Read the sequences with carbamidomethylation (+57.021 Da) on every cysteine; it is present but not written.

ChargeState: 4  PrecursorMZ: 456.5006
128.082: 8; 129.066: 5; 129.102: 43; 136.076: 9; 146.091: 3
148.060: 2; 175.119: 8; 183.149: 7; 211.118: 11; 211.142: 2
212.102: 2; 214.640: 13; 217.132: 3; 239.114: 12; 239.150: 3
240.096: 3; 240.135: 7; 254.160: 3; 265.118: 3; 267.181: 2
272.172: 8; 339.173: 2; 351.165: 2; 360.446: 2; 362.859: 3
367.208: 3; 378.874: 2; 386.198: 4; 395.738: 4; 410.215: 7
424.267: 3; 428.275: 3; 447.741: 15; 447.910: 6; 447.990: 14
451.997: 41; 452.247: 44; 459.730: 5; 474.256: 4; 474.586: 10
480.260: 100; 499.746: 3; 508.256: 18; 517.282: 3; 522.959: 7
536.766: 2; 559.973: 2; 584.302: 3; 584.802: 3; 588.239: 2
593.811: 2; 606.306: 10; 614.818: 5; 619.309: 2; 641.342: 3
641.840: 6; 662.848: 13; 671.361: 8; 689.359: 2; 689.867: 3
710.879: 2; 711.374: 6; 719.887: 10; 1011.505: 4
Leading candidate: QQKPLGRPFGGGGDRPR, 99%
Calculated monoisotopic mass: 1821.9710 Da; Mass error: +1.2 ppm; Bond coverage: 10 of 16; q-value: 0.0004; Protein: Small ribosomal subunit protein eS10y (RPS10B, Q9FFS8); Taxon: Arabidopsis thaliana; Neutral mass: 1821.973 Da
Ions assigned: 175.119 (y1); 183.149 (PL-CO internal); 211.142 (PL internal); 214.640 (y3++); 239.114 (b2-H2O); 240.096 (b2-NH3); 254.160 (y2-H2O); 272.172 (y2); 339.173 (y10+++); 360.446 (y14++++); 367.208 (b3-H2O); 386.198 (y8++); 395.738 (b7-H2O++); 410.215 (y12+++); 424.267 (PLGR internal); 428.275 (y3); 447.910 (y13+++); 451.997 (p-H2O++++); 452.247 (p-NH3++++); 459.730 (y9++); 480.260 (y14+++); 499.746 (y10-NH3++); 508.256 (y10++); 522.959 (y15+++); 606.306 (y12-NH3++); 614.818 (y12++); 662.848 (y13-NH3++); 671.361 (y13++); 689.359 (b14-H2O++); 689.867 (b14-H2O++ isotope); 710.879 (y14-H2O++); 711.374 (y14-NH3++); 719.887 (y14++)

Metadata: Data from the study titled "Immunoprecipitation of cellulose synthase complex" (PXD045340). Sample source (organism): Arabidopsis thaliana. Conditions of this sample: material: seedlings; genotype: expressing LTi6b-GFP; treatment: control bait LTi6b-GFP; time: 10 days old; extract: GFP-Trap immunoprecipitation, on-bead trypsin digest. Digestion was done with trypsin. The instrument in this experiment was Q Exactive; ions were fragmented by HCD.